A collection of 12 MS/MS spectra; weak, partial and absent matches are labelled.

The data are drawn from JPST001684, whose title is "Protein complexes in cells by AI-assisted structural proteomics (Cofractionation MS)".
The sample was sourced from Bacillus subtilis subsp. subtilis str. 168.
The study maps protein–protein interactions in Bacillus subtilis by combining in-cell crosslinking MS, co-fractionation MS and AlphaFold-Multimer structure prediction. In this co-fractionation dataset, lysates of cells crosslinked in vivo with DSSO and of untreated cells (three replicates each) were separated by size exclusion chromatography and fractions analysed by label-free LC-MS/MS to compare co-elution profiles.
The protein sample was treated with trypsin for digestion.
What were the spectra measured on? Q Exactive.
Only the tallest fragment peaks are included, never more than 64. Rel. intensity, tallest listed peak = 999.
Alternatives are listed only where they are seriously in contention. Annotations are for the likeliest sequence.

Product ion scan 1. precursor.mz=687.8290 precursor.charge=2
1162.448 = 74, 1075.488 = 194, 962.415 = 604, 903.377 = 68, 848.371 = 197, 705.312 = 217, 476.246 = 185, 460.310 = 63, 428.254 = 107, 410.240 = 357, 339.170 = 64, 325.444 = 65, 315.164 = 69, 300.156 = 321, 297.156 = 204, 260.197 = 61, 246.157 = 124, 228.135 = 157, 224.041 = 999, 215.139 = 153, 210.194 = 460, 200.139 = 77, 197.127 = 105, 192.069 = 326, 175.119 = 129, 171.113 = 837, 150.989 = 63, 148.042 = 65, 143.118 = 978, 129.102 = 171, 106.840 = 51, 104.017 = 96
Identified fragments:
a2	143.118
b2	171.113
y1	175.119
int(LN-CO)	200.139
int(LN)	228.135
y2	246.157
b3	300.156
y4	476.246
y6	705.312
y7	848.371
y8	962.415
y9	1075.488
ID: AVELNE[Methyl]NDTEAR (good, 90%)
PTMs: methylation on E6 | Order taken from the database: A1-V2, N7-D8, T9-E10

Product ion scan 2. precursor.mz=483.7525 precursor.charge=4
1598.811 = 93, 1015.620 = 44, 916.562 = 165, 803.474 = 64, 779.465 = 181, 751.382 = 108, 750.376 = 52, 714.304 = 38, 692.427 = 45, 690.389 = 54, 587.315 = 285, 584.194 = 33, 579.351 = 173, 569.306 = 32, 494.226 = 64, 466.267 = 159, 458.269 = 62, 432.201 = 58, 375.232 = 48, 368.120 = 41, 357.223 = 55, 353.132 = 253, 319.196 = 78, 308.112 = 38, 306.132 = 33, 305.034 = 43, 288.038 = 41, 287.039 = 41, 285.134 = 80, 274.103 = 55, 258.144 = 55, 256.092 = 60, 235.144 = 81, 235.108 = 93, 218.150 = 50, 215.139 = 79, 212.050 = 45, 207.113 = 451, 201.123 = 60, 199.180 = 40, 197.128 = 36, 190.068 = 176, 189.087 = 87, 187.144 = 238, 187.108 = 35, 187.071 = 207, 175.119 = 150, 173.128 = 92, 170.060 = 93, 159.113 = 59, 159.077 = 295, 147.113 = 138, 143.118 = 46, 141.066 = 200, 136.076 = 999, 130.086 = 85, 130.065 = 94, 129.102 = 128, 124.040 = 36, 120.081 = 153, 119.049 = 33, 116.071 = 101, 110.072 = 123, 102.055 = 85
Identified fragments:
E immonium	102.055
H immonium	110.072
F immonium	120.081
y1-H2O	129.102
y1-NH3	130.086
Y immonium	136.076
y1	147.113
y3 2+	187.108
a2	207.113
b2	235.108
y2-H2O	258.144
int(DDH)	368.120
y5	690.389
y6	803.474
y7	916.562
y8	1015.620
y13	1598.811
ID: AYVSEDDHVLLFR[Methyl]PEK (tentative, 60%); or AYVSEDDHVLLFRPE[Methyl]K (speculative, 10%)
These differ only in where the modification sits.

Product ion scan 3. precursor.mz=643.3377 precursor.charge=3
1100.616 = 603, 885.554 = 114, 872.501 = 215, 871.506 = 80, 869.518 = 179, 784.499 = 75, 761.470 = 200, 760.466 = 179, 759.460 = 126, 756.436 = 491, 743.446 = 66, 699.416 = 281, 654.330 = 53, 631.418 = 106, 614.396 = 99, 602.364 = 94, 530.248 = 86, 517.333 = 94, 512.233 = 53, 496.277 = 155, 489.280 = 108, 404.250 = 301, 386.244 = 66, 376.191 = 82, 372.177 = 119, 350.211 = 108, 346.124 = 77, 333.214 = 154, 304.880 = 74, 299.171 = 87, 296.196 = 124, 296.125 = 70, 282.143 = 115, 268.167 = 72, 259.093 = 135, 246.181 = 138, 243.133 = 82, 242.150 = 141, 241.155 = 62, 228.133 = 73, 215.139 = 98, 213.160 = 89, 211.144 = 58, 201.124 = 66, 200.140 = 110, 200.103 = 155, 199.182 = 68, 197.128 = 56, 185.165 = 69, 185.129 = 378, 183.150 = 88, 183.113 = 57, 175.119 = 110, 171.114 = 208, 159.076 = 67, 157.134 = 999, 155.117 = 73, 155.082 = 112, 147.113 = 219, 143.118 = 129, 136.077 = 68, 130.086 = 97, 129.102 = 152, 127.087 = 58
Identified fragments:
y1-H2O	129.102
y1-NH3	130.086
y1	147.113
y2	246.181
y7 2+	350.211
y5	489.280
y7	699.416
y8	756.436
y9	869.518
ID: MNNINMDLIIGLPGEGVK (good, 85%)
PTMs: none | Protein match: Oxygen-independent coproporphyrinogen-III oxidase-like protein HemZ (hemZ, Q796V8) | Order taken from the database: M1-I9, L12-P13, G14-G16

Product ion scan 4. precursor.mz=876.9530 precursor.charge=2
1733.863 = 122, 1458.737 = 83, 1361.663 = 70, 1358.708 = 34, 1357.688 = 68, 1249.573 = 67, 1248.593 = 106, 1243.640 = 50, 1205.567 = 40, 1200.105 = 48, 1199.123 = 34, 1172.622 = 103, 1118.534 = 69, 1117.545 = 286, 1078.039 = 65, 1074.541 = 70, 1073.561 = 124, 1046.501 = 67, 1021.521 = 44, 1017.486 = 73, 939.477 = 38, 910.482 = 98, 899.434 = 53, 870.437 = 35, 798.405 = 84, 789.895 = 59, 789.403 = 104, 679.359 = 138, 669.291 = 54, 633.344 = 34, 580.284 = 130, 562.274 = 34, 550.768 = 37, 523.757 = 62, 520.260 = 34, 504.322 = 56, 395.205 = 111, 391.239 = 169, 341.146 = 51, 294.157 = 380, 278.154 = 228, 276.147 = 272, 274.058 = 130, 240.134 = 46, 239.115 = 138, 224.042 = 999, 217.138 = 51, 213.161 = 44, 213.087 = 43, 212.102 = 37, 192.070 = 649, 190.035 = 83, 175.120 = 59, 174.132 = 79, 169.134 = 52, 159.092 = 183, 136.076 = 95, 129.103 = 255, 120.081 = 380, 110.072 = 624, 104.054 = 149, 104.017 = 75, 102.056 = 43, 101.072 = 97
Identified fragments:
M immonium	104.054
H immonium	110.072
F immonium	120.081
a2	129.103
Y immonium	136.076
int(HT)	239.115
b3-H2O	276.147
y2	278.154
b3	294.157
y3	391.239
b4	395.205
y4	504.322
b10 2+	523.757
b11-NH3 2+	550.768
b6-H2O	562.274
b6	580.284
b7	679.359
y14-H2O 2+	789.403
y14-NH3 2+	789.895
y14 2+	798.405
b9	899.434
y8	910.482
b10	1046.501
y9	1073.561
b11	1117.545
y10	1172.622
y11	1243.640
b12	1248.593
y12	1357.688
b13	1361.663
y13	1458.737
ID: GVHTNAVYGFAMILMK with an M+1 precursor (firm, 99%)
PTMs: none | Protein match: DNA polymerase I (polA, O34996) | Order taken from the database: G1-V2, M15-K16

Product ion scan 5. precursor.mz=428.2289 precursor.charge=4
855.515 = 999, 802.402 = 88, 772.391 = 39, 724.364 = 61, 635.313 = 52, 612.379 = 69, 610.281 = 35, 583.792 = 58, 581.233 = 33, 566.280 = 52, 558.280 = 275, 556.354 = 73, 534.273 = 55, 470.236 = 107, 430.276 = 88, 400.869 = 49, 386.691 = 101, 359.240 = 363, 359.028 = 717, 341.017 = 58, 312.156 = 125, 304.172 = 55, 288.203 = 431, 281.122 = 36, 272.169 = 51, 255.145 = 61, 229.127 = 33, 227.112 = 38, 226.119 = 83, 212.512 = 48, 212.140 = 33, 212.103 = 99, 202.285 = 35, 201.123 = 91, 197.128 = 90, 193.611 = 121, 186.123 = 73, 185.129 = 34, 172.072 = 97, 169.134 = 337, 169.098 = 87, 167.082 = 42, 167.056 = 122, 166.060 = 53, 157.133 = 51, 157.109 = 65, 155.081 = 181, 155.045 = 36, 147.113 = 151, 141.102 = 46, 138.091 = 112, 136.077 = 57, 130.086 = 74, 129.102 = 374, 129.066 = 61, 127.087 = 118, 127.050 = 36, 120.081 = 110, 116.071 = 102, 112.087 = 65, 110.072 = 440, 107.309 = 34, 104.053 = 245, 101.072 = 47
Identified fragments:
Q immonium	101.072
H immonium	110.072
R-NH3 immonium	112.087
y1-H2O	157.109
b2-H2O	212.140
y2	288.203
y3	359.240
y4	430.276
y8 2+	470.236
b10 2+	583.792
y7	802.402
ID: KTNQTVVHE[Methyl]DNAAIR (speculative, 20%); or KTNQTVVHED[Methyl]NAAIR (speculative, 15%)
These differ only in where the modification sits.

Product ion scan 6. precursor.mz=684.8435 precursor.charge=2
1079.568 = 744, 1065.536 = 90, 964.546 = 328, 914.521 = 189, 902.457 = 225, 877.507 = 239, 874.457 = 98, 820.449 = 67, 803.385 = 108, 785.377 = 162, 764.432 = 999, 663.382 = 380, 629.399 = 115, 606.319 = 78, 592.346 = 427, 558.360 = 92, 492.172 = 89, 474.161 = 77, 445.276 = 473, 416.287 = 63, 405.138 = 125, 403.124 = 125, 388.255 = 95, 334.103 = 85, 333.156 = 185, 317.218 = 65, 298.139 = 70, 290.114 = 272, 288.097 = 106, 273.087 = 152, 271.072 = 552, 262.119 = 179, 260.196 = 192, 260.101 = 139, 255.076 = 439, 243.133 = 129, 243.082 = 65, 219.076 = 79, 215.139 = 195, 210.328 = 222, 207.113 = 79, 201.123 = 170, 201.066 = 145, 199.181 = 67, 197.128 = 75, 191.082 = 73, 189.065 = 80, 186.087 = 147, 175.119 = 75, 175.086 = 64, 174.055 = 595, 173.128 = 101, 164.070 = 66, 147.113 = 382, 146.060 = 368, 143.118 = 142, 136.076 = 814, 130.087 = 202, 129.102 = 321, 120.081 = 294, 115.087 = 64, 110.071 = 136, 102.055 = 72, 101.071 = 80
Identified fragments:
Q immonium	101.071
F immonium	120.081
y1-H2O	129.102
y1-NH3	130.087
y1	147.113
int(SI-CO)	173.128
int(GQ)	186.087
int(IT-H2O)	197.128
int(SI)	201.123
int(IT)	215.139
y2	260.196
a2	262.119
b2	290.114
int(FGQ)	333.156
int(W[Dioxidation]D)	334.103
y3	388.255
b3	405.138
y4	445.276
b4-H2O	474.161
b4	492.172
y5	592.346
y6	663.382
y7	764.432
y8	877.507
y9	964.546
y10	1079.568
ID: AW[Dioxidation]DSITAFGQLK (good, 90%)
PTMs: dioxidation on W2 | Protein match: Methionine--tRNA ligase (metG, P37465) | Order taken from the database: A1-W2

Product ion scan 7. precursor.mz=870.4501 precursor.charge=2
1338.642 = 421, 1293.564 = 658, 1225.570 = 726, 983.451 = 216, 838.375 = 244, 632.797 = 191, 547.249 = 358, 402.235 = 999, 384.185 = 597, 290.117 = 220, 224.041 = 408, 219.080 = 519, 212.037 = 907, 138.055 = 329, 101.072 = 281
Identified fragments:
Q immonium	101.072
int(PQTG)	384.185
y4	402.235
b9	983.451
b11	1225.570
b12	1338.642
ID: GRNPQTGEE[Methyl]IEIPASK (speculative, 15%); or GRNPQTGE[Methyl]EIEIPASK (speculative, 15%); or GR[Methyl]NPQTGEEIEIPASK (speculative, 10%)
These differ only in where the modification sits.

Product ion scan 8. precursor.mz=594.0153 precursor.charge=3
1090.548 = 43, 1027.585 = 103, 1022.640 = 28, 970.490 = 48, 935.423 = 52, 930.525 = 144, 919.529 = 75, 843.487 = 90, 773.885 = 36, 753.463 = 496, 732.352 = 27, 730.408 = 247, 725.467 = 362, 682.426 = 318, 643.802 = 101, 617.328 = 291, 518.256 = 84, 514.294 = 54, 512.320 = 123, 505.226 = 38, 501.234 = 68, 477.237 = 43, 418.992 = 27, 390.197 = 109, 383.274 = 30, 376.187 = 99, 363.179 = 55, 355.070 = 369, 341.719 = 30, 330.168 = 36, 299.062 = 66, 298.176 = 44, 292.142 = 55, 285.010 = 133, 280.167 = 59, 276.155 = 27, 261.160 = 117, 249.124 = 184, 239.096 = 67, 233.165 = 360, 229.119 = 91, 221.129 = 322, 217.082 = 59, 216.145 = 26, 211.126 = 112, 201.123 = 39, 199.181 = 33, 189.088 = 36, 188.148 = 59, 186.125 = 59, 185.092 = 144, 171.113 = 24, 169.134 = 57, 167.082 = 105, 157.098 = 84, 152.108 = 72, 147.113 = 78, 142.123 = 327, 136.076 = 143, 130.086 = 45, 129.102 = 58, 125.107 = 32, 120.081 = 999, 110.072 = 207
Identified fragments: -
ID: unknown

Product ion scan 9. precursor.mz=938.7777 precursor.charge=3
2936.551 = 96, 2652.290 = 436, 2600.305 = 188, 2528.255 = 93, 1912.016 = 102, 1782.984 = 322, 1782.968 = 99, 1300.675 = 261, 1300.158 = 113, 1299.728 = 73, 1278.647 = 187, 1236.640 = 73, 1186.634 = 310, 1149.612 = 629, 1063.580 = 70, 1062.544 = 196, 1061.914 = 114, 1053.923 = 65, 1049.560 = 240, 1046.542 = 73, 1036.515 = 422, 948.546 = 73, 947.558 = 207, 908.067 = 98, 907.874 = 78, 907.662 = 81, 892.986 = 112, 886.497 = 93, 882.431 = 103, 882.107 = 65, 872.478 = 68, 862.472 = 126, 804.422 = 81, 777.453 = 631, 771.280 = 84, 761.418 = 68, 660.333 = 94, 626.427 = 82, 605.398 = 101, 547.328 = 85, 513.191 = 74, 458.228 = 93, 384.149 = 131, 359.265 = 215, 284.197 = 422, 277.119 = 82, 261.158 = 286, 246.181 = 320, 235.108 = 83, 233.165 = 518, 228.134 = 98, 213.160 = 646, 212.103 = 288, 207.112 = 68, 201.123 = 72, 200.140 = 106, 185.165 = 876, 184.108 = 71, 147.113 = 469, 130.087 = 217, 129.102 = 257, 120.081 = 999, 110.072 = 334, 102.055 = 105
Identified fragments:
E immonium	102.055
F immonium	120.081
y1-H2O	129.102
y1-NH3	130.087
y1	147.113
a2	200.140
b2	228.134
b4	458.228
y4	547.328
y11-H2O 2+	660.333
y6	761.418
y7	862.472
y8	1036.515
y9	1149.612
y10	1236.640
ID: QVTEPENDTFTVDTSLC[+71.0371]TDVC[+71.0371]LLK with an M+1 precursor (fair, 80%); or QVTEPEN[+0.9840]DTFTVDTSLC[+71.0371]TDVC[+71.0371]LLK (speculative, 5%)
Either deamidation, or the instrument picked a heavier isotope.
Protein match: L-asparaginase 1 (ansA, P26900)

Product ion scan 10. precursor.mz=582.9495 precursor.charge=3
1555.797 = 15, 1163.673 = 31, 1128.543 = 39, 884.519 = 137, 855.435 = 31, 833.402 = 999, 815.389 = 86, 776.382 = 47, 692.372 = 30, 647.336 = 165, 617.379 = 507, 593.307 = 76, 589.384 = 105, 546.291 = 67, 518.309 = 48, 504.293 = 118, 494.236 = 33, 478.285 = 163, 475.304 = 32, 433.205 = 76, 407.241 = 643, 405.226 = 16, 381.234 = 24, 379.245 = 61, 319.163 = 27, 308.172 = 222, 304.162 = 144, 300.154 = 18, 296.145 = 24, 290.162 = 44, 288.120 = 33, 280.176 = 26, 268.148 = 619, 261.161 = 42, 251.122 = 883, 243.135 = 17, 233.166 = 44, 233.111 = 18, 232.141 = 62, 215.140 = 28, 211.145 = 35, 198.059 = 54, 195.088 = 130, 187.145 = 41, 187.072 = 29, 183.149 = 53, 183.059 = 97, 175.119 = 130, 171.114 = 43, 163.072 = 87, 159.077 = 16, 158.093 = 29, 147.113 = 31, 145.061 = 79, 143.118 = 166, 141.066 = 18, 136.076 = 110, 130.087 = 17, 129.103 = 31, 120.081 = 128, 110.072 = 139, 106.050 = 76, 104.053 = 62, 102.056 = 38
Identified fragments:
E immonium	102.056
F immonium	120.081
Y immonium	136.076
y1-NH3	158.093
y1	175.119
y2	232.141
y4	494.236
y5	593.307
y6	692.372
y7	855.435
ID: FAC[+71.0371]EGVGGVYVVFDGR with an M+1 precursor (fair, 65%)

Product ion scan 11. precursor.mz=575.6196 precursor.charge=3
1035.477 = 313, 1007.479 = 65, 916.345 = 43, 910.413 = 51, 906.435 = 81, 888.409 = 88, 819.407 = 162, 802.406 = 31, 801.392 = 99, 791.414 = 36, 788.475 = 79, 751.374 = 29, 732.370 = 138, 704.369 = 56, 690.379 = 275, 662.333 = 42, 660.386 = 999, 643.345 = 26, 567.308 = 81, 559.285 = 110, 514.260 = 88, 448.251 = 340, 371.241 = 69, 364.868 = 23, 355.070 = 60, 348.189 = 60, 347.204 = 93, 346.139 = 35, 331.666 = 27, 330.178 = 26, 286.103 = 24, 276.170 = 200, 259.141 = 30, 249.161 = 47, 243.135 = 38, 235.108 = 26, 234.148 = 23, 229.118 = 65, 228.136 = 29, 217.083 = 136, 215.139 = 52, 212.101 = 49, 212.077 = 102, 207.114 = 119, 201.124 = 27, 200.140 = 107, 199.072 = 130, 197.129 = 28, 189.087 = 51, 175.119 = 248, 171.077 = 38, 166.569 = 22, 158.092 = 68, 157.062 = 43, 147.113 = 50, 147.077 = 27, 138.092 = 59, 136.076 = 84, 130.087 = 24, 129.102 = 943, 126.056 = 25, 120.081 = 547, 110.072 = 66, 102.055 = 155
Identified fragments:
E immonium	102.055
F immonium	120.081
y1-NH3	158.092
y1	175.119
int(SE-CO)	189.087
int(SE-H2O)	199.072
int(EI-CO)	215.139
int(SE)	217.083
int(EI)	243.135
y2-NH3	259.141
y2	276.170
y3-NH3	330.178
y3	347.204
y4	448.251
b4	514.260
y5-H2O	559.285
y6	690.379
a6	704.369
b6	732.370
b7-H2O	801.392
y7-NH3	802.406
b7	819.407
b8	906.435
a9	1007.479
b9	1035.477
ID: IRDEFASSEIETATR (firm, 99%)
PTMs: none | Protein match: Gluconokinase (gntK, P12011) | Order taken from the database: I1-E4, F5-A6, I10-E11

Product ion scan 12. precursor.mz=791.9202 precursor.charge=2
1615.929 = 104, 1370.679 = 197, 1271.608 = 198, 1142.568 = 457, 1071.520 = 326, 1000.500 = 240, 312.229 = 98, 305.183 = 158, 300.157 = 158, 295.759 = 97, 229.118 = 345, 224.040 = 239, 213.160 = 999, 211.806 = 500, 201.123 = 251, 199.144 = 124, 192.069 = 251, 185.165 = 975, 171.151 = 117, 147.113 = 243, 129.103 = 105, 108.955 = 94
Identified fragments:
y1-H2O	129.103
y1	147.113
int(VV-CO)	171.151
a2	185.165
int(VV)	199.144
int(VE-CO)	201.123
b2	213.160
int(VE)	229.118
int(VEA)	300.157
y3	305.183
b3	312.229
y10	1000.500
y11	1071.520
y12	1142.568
y13	1271.608
y14	1370.679
ID: IVVEAAN[Ammonia-loss]GPTTLEGTK (speculative, 35%)